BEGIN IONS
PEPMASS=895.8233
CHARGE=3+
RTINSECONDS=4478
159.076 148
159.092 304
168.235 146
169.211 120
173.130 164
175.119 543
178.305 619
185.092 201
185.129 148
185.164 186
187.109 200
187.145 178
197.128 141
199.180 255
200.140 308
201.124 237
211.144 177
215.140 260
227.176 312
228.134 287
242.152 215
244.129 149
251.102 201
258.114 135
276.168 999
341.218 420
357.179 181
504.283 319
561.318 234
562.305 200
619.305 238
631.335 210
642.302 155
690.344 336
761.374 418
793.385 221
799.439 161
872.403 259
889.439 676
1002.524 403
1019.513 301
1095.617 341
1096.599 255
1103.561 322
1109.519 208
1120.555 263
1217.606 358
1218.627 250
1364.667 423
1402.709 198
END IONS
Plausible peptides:
1. LINIEGVGVAELLFNTIQAADIDTR	confident
PTMs: none
Mass error: +3.6 ppm
Matched intensity: 60%
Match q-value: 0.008
Peptide ends: one end was not made by the enzyme
Annotated peaks: {"y1": 175.119, "int. TI-28": 187.145, "int. TI-18": 197.128, "a2": 199.180, "int. IN-28": 200.140, "int. TI": 215.140, "b2": 227.176, "int. IN": 228.134, "int. IQ": 242.152, "y4-17^2+": 244.129, "y2": 276.168, "b3": 341.218, "int. NIE": 357.179, "y4": 504.283, "y5": 619.305, "y6": 690.344, "y7": 761.374, "y8-17": 872.403, "y8": 889.439, "y9": 1002.524, "b11": 1095.617, "y10": 1103.561, "y11": 1217.606, "y12": 1364.667}

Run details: Metaproteomic survey of the coral holobiont in nine reef-building coral species sampled as apparently healthy colonies or colonies with Stony Coral Tissue Loss Disease (SCTLD), to find molecular traits of disease progression shared across species. The runs here cover six species. The proteins had been digested by trypsin. MS/MS acquired on Orbitrap Fusion Lumos.